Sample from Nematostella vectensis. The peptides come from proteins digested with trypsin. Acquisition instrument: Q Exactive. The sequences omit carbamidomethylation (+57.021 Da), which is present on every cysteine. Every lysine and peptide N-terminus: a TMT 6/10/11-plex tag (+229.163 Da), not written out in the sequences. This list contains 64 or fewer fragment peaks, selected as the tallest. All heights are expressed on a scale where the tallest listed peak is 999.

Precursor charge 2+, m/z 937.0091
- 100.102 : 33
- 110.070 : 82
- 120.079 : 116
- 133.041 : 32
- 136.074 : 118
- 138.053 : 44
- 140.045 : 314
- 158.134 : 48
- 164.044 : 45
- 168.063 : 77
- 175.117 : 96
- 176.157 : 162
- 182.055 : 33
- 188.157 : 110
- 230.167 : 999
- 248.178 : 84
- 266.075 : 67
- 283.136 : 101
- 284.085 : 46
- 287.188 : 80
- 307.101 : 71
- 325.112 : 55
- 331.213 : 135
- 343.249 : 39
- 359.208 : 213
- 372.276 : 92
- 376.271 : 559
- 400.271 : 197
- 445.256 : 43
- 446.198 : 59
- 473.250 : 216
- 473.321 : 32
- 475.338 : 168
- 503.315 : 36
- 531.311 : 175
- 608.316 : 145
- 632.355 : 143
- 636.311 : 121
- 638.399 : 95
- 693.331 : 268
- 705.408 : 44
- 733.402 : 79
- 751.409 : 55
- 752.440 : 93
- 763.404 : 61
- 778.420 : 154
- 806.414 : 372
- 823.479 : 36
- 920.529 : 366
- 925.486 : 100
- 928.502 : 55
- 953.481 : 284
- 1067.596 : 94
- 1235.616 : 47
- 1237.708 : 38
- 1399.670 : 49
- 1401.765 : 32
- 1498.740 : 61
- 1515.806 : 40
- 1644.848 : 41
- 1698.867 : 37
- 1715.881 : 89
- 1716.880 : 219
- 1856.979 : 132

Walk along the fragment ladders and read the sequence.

The precursor ion at m/z 937.0091 carries charge 2+, so its neutral mass is 1872.004 Da.

y series, read from the C-terminus, starting from water plus a proton (19.018):
y1 376.271: +357.253 = K(+229.16)
y2 475.338: +99.067 = V
y3 638.399: +163.061 = Y
y4 752.440: +114.041 = N
y5 823.479: +71.039 = A
y6 920.529: +97.050 = P
y7 1067.596: +147.067 = F
y9 1237.708: +170.112 = a gap (could be A + V, or G + L/I, in either order)
Mass difference, last y ion to MH+: 635.30 = an unassigned stretch

Stepping through the b ions from the N-terminus, beginning from a proton (1.007):
b1 359.208: +358.201 = E with the terminal +229.16
b2 473.250: +114.042 = N
b3 636.311: +163.061 = Y
b4 693.331: +57.020 = G
b5 806.414: +113.083 = L/I
b6 953.481: +147.067 = F
b(n) 1235.616: +282.135 = an unassigned stretch
Final b -> MH+ less water: 619.38 = an unassigned stretch

ENYGLFPANYVK is the matched peptide, and its calculated mass is 1872.019 Da. These steps cannot tell L from I.

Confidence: 99%
Peak labels:
  120.079 imm(F)
  136.074 imm(Y)
  230.167 cleaved tag
  283.136 int(PAN)
  331.213 a_1
  359.208 b_1
  376.271 y_1
  445.256 a_2
  446.198 int(PANY)
  473.250 b_2
  475.338 y_2
  608.316 a_3
  636.311 b_3
  638.399 y_3
  693.331 b_4
  752.440 y_4
  778.420 a_5
  806.414 b_5
  823.479 y_5
  920.529 y_6
  925.486 a_6
  953.481 b_6
  1067.596 y_7
  1235.616 b_9
  1237.708 y_9